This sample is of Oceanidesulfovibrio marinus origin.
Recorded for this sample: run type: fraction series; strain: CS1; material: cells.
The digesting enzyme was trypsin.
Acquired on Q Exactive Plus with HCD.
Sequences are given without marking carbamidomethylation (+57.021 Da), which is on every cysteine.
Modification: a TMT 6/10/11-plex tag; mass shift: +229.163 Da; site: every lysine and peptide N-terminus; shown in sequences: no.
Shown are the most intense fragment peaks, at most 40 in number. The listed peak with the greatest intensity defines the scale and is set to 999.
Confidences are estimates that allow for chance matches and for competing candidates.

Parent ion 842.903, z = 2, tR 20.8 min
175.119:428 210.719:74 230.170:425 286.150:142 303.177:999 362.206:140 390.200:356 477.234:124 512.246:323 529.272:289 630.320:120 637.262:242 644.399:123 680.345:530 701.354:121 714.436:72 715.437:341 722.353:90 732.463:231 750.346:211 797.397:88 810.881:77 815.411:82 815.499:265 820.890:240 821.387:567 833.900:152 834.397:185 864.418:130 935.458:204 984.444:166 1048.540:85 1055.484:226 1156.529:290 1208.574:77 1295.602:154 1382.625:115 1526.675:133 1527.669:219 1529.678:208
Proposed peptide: CSCIAYATPEQR
Posterior probability: 0.99
Also possible: none close
Matched intensity: 70%
Bonds covered: 10 of 11
Protein: Uncharacterized protein (DQK91_06645, A0A6P1ZIA7)
Organism: Oceanidesulfovibrio marinus
Order taken from the database: P9-E10
Peak annotations:
  175.12 y1
  303.18 y2
  529.27 y4
  630.32 y5
  701.35 y6
  864.42 y7
  935.46 y8
  1048.54 y9
  1208.57 y10
  1295.60 y11
  390.20 b1
  477.23 b2
  637.26 b3
  750.35 b4
  821.39 b5
  984.44 b6
  1055.48 b7
  1156.53 b8
  1382.63 b10
  286.15 y2-NH3
  512.25 y4-NH3
  362.21 a1
  722.35 a4
  833.90 precursor-H2O^2
  230.17 cleaved tag
  834.40 precursor-H2O^2 M+1